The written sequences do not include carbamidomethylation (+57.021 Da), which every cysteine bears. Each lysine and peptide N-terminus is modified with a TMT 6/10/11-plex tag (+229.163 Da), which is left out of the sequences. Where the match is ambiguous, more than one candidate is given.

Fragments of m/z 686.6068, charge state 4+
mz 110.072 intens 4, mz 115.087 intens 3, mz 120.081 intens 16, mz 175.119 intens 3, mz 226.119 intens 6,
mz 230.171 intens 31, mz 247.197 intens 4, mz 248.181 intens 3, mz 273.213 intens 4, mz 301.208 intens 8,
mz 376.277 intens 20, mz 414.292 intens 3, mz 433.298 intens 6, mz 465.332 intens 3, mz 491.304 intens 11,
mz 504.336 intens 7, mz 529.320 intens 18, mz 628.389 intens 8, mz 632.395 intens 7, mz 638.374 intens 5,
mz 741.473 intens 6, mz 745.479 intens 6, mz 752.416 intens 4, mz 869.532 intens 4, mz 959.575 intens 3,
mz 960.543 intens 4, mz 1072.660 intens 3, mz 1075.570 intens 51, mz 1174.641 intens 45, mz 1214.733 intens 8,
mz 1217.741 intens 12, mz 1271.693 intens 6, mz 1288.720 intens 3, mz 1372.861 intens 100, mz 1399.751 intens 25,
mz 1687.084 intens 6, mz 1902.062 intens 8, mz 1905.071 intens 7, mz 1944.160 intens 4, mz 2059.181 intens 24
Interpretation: EKEDDVPQFTSAGENFDK
Est. probability: 99%
Modifications: only the fixed ones
Elemental formula: C112[13C]12H190N25[15N]3O41
Precursor mass error: +0.9 ppm
Matched intensity: 44%
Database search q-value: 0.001
Source protein: Cytosol aminopeptidase (LAP3, P28838)
Protein's organism: Homo sapiens
Measured neutral mass: 2742.398 Da
Ions assigned:
120.081	immonium F
230.171	tag ion
376.277	y1
491.304	y2
638.374	y3
752.416	y4
960.543	b4
1075.570	b5
1174.641	b6
1271.693	b7
1399.751	b8

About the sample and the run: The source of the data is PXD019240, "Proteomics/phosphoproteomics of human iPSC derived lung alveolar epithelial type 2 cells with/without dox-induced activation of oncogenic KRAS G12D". Derived from Homo sapiens. Sample details: strain: iPSC line with NKX2-1 GFP and SFTPC tdTomato reporters; material: iPSC-derived alveolar epithelial type 2 cells; genotype: doxycycline-inducible KRAS G12D in AAVS1; extract: whole proteome; tmt mix: doxycycline vs vehicle. Digestion: trypsin. Instrument = Q Exactive HF-X. Peaks come from MaxQuant's processed lists, in which most multiply charged fragments are given as 1+.